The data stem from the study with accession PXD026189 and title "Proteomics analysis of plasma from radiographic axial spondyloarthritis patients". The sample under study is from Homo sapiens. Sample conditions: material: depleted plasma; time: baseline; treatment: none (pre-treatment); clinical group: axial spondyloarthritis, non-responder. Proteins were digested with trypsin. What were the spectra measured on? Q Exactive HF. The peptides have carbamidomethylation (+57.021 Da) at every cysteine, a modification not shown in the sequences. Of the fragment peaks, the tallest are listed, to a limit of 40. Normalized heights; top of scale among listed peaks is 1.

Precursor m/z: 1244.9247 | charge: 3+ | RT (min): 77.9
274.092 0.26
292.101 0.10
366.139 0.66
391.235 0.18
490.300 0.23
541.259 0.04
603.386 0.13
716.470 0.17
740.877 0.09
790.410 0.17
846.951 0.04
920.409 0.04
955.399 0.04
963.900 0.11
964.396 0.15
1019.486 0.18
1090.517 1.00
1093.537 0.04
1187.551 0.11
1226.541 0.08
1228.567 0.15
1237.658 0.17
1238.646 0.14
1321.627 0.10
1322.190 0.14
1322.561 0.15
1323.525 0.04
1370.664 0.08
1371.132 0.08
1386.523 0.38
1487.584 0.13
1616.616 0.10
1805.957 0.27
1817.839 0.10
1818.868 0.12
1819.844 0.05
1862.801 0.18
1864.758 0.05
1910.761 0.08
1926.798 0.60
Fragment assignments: 1386.523 = y12 | 1487.584 = y13 | 1616.616 = y14 | 964.396 = y17^2 | 920.409 = b9 | 1019.486 = b10 | 1090.517 = b11 | 1187.551 = b12 | 740.877 = b15^2 | 790.410 = b16^2 | 846.951 = b17^2 | 1805.957 = b18 | 1910.761 = y17-NH3 | 391.235 = int PPPV | 490.300 = int PPPVV | 603.386 = int PPPVVL
First choice: KCSGTEASVVAPPPVVLLPDVETPSEEDCM[+15.9949]FGNGK
Chance of being right: 90%
Other possibilities: none
PTMs: oxidation on M30; Calculated monoisotopic mass: 3731.7369 Da; Error: +4.1 ppm; Bonds covered: 11 of 34; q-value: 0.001; Protein match: Plasminogen (PLG, P00747); Protein's organism: Homo sapiens; Stretches of unproven order: K1-V9, P13-V15, P19-V21, P24-K35